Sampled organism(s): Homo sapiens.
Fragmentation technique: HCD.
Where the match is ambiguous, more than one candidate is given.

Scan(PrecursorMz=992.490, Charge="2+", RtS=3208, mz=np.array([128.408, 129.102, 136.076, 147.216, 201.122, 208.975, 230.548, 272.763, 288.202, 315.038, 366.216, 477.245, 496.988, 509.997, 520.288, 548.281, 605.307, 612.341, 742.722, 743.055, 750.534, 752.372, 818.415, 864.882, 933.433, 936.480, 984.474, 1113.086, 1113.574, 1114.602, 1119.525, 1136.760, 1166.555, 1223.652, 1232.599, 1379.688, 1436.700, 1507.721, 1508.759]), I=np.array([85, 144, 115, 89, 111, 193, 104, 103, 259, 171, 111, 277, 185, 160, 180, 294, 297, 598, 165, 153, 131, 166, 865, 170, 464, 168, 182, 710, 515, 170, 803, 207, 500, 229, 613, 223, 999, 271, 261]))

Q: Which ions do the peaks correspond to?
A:
- 288.202: y2 +LR
- 818.415: y8
- 933.433: y9 +D
- 1119.525: y10 +W
- 1232.599: y11 +L
- 1507.721: y14 +AGF
- 477.245: b5
- 548.281: b6 +A
- 605.307: b7 +G
- 752.372: b8 +F
- 1166.555: b11 +LWD
- 1379.688: b14 +AAA
- 1436.700: b15 +G
- 520.288: a6
- 136.076: imm. Y

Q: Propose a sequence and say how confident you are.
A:
- KGAGYAGFLWDAAAGMELR - 99%

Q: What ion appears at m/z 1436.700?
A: Peak at m/z 1436.700, assigned b15: the first 15 residues (KGAGYAGFLWDAAAG), charge 1+.

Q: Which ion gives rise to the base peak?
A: What appears at m/z 1436.700 is b15, namely the first 15 residues (KGAGYAGFLWDAAAG), charge 1+.